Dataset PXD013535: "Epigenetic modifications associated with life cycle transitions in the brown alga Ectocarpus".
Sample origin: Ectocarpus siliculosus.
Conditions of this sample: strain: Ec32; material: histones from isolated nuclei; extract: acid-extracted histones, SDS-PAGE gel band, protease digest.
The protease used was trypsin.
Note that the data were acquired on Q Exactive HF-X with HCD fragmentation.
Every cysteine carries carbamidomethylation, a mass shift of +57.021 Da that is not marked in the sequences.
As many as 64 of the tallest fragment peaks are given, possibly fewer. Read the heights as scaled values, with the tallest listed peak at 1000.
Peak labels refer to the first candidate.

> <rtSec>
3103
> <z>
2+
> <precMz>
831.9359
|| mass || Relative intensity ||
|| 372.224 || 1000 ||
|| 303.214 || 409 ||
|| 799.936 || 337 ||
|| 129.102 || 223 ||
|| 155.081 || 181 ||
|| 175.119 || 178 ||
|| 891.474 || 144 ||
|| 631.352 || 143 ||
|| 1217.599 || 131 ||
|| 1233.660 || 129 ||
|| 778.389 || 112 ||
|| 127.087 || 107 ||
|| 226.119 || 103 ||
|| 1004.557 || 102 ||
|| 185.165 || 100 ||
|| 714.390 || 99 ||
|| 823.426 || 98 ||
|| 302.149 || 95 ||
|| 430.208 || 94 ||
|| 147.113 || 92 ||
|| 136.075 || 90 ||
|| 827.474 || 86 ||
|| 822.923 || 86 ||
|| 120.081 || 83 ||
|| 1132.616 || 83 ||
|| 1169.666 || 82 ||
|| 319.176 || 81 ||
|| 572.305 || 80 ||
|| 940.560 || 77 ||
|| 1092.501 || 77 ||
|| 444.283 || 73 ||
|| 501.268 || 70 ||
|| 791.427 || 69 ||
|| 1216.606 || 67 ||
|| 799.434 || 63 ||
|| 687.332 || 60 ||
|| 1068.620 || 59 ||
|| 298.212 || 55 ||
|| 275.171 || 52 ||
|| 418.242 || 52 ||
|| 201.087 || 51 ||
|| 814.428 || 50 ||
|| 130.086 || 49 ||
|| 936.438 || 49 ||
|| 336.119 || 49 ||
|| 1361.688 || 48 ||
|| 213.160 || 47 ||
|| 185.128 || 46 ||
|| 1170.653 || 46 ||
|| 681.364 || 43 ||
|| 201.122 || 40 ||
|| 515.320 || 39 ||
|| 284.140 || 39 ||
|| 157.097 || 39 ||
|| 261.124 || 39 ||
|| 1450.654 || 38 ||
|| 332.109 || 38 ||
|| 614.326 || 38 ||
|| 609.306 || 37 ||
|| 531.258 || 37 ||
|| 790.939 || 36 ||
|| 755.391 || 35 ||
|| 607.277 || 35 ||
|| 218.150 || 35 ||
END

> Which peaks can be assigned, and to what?
175.119 is y1 +R | 303.214 is y2 +K | 418.242 is y3 +D | 631.352 is y6 +GGV | 778.389 is y7 +M[Oxidation] | 891.474 is y8 +L | 1004.557 is y9 +L | 1132.616 is y10 +Q | 1233.660 is y11 +T | 681.364 is y12++ +Q | 155.081 is b2 +GP | 302.149 is b3 +F | 430.208 is b4 +Q | 531.258 is b5 +T | 614.326 is y6-NH3 | 714.390 is y7-CH4SO | 827.474 is y8-CH4SO | 940.560 is y9-CH4SO | 1068.620 is y10-CH4SO | 1169.666 is y11-CH4SO | 284.140 is b3-H2O | 127.087 is a2 | 799.936 is p-CH4SO++ | 822.923 is p-H2O++ | 823.426 is p-NH3++ | 120.081 is immonium F

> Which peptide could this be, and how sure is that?
* GPFQTQLLM[Oxidation]GGVDKR, firm, 99%